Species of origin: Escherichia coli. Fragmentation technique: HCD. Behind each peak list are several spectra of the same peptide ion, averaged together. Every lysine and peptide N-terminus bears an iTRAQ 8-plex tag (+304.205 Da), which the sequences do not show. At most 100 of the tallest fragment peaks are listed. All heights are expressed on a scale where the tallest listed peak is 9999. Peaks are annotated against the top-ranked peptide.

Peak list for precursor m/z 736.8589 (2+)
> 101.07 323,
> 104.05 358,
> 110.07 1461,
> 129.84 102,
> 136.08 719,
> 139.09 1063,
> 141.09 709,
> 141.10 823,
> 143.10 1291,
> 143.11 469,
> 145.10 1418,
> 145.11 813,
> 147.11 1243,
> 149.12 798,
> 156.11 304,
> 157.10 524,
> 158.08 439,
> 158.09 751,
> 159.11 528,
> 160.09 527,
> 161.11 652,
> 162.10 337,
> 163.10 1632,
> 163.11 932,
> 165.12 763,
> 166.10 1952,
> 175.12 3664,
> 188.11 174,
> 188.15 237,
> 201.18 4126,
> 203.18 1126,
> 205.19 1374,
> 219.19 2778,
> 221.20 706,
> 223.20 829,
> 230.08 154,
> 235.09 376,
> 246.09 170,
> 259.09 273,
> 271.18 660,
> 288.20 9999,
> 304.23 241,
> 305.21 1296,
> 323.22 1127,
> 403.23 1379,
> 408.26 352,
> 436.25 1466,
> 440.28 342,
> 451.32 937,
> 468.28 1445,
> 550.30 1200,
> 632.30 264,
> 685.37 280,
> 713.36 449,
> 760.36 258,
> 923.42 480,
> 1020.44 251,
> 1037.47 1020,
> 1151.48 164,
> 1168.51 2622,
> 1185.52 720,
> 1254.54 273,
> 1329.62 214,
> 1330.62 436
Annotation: y1+ 175.12, y2+ 288.20, y3+ 403.23, y5+ 632.30, y6+ 760.36, y7+ 923.42, y8+ 1037.47, b1+ 436.25, b2+ 550.30, b3+ 713.36, b7+ 1185.52, y1-NH3+ 158.09, y2-NH3+ 271.18, y8-NH3+ 1020.44, a1+ 408.26, a3+ 685.37, internal ND 230.08, Imm-Q 101.07, Imm-M 104.05, Imm-Y 136.08, whole tag 305.21
ID: MNYQNDDLR, almost certain, 99%
Modified residues: only the fixed ones; Elemental formula: C54[13C]7H97N18[15N]O21S; Calculated mass: 1471.7032 Da; Explained intensity: 40%; Backbone bonds with an ion: 7 of 8; Source protein: Phospho-2-dehydro-3-deoxyheptonate aldolase, Phe-sensitive (aroG, P0AB91); Location: 1-9; Species: Escherichia coli